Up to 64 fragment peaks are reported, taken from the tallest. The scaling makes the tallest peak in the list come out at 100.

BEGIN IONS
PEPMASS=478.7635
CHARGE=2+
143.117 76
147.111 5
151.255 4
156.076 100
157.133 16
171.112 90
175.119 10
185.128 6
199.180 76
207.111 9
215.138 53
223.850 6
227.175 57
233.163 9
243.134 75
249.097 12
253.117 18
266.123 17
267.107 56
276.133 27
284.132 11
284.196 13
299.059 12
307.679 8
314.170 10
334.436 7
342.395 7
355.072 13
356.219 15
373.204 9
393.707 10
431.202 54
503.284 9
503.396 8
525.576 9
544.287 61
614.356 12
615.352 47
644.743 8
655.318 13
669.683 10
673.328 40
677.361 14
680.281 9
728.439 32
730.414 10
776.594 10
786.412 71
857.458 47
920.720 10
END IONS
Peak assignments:
y1	156.08
y2	284.13
y3	431.20
y4	544.29
y5	673.33
y6	786.41
y6^2	393.71
b2	171.11
b3	284.20
y2-H2O	266.12
y2-NH3	267.11
y5-H2O	655.32
a2	143.12
int AL-CO	157.13
int AL	185.13
int LE-CO	215.14
int LE	243.13
int FQ	276.13
int ALE	314.17
int LEI	356.22
int LEIF	503.28
Plausible peptides:
1. VALEIFQH - 99%
Modified residues: none
Chemical formula: C45H69N11O12
Theoretical neutral mass: 955.5127 Da
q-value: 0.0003
Protein: Large ribosomal subunit protein mL39 (MRPL39, Q9NYK5)
Residues: 225-232
Species: Homo sapiens
Observed mass: 955.512 Da
Residues the ladder does not order: V1-A2

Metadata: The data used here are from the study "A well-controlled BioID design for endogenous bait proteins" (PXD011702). Species sampled: Homo sapiens. Recorded for this sample: strain: HCT116; material: cells; treatment: doxorubicin and biotin; dose: doxorubicin 1 µM; biotin 50 µM; time: 24 h; medium: McCoy's 5A with dialyzed FBS; extract: streptavidin enrichment of biotinylated proteins. Proteolysis: trypsin. Which instrument? Q Exactive. Fragments with a clear isotope pattern were recalculated as singly charged ions.